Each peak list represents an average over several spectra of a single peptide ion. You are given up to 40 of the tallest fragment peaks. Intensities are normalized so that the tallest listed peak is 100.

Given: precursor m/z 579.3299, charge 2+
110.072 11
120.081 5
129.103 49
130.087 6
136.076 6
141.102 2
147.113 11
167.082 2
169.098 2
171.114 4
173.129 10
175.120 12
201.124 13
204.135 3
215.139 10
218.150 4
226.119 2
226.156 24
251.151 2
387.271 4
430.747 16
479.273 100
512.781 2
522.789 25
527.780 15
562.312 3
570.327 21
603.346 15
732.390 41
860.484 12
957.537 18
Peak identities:
* 479.273 = y8^2
* 732.390 = y6
* 522.789 = y9^2
* 226.156 = internal PK
* 570.327 = precursor-H2O^2
* 957.537 = y8
* 430.747 = y7^2
* 603.346 = y5
* 201.124 = b2
* 860.484 = y7
* 175.120 = y1
* 173.129 = a2
* 387.271 = y3
Hits:
- LSPKESEVLR [secure]
Mods: none
Molecular formula: C50H88N14O17
Explained intensity: 69%
Backbone bonds with an ion: 7 of 9

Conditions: Source organism: Escherichia coli. Fragmentation was done with HCD.